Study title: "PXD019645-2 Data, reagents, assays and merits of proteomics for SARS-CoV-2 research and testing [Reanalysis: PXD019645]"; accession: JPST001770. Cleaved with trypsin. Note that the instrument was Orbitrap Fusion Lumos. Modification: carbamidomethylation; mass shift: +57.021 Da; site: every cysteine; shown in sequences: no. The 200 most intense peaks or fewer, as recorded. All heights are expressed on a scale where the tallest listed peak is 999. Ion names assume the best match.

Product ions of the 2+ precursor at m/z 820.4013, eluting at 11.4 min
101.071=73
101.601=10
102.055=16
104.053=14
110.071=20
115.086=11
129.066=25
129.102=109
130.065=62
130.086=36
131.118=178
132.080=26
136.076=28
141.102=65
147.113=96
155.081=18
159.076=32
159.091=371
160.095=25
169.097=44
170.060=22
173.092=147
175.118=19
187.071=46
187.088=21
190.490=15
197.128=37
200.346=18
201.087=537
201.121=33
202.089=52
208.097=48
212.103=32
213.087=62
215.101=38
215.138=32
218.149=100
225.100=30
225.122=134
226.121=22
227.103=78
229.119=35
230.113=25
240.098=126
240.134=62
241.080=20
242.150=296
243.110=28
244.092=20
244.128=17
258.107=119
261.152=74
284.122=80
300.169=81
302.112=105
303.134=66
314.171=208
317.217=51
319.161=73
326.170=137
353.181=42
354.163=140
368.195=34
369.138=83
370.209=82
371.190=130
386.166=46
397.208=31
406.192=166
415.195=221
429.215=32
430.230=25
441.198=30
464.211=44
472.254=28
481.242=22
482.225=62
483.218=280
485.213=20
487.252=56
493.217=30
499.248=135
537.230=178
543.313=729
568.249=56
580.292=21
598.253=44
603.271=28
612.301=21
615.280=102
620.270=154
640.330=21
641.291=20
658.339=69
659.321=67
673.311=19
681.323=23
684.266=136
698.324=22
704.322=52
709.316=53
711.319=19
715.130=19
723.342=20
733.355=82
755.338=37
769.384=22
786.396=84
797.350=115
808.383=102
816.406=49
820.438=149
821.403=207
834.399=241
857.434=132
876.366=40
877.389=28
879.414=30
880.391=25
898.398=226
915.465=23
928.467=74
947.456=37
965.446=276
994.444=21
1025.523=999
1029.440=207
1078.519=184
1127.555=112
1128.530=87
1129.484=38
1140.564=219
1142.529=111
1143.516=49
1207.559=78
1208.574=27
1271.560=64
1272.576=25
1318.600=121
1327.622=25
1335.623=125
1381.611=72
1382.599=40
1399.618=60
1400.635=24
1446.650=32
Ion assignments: y(1) +K (147.113); y(2) +A (218.149); y(3) +V (317.217); y(5) +PE (543.313); y(6) +D (658.339); y(7) +Q (786.396); y(8) +A (857.434); y(9) +A (928.467); y(10) +P (1025.523); b(2) +AE (201.087); b(3) +L (314.171); b(5) +WD (615.280); y(1)-H2O (129.102); y(1)-NH3 (130.086); y(2)-NH3 (201.121); y(6)-H2O (640.330); a(2) (173.092); int. PAA (240.134); int. DPA (284.122); int. PEV (326.170); int. PAAQ (368.195); int. AAQD (386.166); int. PEVA (397.208); int. LWD (415.195); int. ELW (429.215); int. DPEV (441.198); int. PAAQD (483.218); Imm-Q (101.071); Imm-E (102.055); Imm-W (159.091); Imm-W isotope (160.095); b(2) isotope (202.089)
Proposed peptide: AELWDPAAQDPEVAK - secure
Mods: none; Elemental formula: C73H110N18O25; Matched intensity: 39%; Bond coverage: 11 of 14; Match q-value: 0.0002; Measured neutral mass: 1638.788 Da; Residues whose order the peaks leave open: A1-E2, W4-D5, P11-E12